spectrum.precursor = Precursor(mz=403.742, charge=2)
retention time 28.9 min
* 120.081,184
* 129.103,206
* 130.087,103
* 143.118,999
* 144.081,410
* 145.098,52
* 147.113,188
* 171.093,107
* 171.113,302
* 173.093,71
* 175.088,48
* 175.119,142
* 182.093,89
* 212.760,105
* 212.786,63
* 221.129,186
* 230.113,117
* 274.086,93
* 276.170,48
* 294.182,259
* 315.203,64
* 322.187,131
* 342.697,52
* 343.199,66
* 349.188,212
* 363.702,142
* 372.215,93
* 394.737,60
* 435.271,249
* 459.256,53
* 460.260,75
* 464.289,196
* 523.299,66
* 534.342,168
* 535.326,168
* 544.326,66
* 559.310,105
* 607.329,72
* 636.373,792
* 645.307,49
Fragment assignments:
y1 147.113
y2 294.182
y4 464.289
y5 535.326
y6 636.373
b2 171.113
b4 343.199
y1-H2O 129.103
y1-NH3 130.087
y2-H2O 276.170
a2 143.118
a4 315.203
prec-H2O²⁺ 394.737
int(TA-CO) 145.098
int(TA) 173.093
int(TAG) 230.113
immonium F 120.081
What it could be: {"AVTAGLFK": "firm, 99%"}
Molecular formula: C38H63N9O10 | Calculated mass: 805.4698 Da | Share of listed intensity explained: 58% | From protein: Complement C1q-like protein 3 (LOC103910098, A0A8M3B7U7) | Residues: 128-135 | Measured neutral mass: 805.469 Da | Order taken from the database: A1-V2, G5-L6

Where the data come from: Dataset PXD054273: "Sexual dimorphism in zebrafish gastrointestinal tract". The sample comes from Danio rerio. Experimental condition: material: gastrointestinal tract. Proteolytic enzyme: trypsin. The mass spectrometer used was Q Exactive HF, with HCD as the fragmentation method.